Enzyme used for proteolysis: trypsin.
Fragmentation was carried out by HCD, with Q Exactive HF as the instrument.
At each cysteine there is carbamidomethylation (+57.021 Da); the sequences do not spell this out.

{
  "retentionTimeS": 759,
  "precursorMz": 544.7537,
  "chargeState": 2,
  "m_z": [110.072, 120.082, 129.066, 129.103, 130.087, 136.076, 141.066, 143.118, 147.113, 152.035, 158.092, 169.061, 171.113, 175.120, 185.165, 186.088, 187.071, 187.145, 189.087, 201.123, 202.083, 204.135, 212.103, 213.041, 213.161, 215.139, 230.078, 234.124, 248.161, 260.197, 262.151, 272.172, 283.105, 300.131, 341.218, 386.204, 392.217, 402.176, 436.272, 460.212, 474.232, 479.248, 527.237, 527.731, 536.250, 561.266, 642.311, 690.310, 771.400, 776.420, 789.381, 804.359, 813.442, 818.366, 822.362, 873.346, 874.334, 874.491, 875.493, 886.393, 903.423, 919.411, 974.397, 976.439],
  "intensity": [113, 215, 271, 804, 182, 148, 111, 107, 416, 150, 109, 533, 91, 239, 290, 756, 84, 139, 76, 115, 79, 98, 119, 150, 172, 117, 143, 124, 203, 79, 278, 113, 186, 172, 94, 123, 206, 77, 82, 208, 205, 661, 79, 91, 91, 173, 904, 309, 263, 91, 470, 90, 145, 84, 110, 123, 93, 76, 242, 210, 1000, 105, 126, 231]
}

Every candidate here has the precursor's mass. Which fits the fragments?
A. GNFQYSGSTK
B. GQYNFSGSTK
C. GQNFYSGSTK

Option C: GQNFYSGSTK. Counting the matched b and y ions gives 5 for A, 6 for B and 9 for C.

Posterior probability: 99%
Fragment matches:
* 903.42 = y8
* 642.31 = y6
* 129.10 = y1-H2O
* 186.09 = b2
* 479.25 = y5
* 169.06 = b2-NH3
* 789.38 = y7
* 147.11 = y1
* 120.08 = immonium F
* 886.39 = y8-NH3
* 392.22 = y4
* 248.16 = y2
* 283.11 = b3-NH3
* 130.09 = y1-NH3
* 300.13 = b3
* 136.08 = immonium Y
* 158.09 = a2
* 189.09 = internal-ST